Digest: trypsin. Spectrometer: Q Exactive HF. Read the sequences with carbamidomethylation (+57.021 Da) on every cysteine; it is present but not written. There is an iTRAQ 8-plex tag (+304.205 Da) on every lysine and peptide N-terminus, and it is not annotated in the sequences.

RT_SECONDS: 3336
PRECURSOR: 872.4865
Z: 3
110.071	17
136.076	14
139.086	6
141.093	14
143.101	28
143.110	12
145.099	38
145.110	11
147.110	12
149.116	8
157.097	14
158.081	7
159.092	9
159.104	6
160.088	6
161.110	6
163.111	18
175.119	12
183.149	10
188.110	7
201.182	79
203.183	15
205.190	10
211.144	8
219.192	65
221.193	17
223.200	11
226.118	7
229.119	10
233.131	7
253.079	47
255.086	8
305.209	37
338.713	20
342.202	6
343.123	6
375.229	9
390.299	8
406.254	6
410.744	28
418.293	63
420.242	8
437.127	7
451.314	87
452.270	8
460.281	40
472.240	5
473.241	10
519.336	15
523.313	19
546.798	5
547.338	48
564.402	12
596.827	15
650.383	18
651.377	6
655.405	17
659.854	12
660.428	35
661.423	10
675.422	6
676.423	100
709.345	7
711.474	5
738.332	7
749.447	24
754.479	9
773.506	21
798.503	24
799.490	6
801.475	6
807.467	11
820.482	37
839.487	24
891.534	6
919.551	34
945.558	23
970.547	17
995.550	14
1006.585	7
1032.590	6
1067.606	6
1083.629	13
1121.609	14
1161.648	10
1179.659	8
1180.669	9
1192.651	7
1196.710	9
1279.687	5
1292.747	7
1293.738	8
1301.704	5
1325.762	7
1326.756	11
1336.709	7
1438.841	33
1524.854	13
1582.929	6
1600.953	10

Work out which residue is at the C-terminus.
It is lysine (K).

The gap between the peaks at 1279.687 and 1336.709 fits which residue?
The peaks are 57.022 apart, matching glycine (G) with residue mass 57.021.

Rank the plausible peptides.
TLMVAVSDASGVLDLYPQK
Conf.: 99%

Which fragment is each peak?
676.423 y3, 451.314 y1, 305.209 cleaved tag, 820.482 b5, 919.551 b6, 839.487 y4, 749.447 b4, 338.713 y3^2+, 650.383 b3, 519.336 b2, 136.076 Imm-Y, 1121.609 b8, 1180.669 y7, 420.242 y4^2+, 1192.651 b9, 1336.709 b11, 1006.585 b7, 406.254 b1, 1067.606 y6, 342.202 internal LDL, 1279.687 b10

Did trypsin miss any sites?
None present.

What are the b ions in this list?
b1, b2, b3, b4, b5, b6, b7, b8, b9, b10 and b11.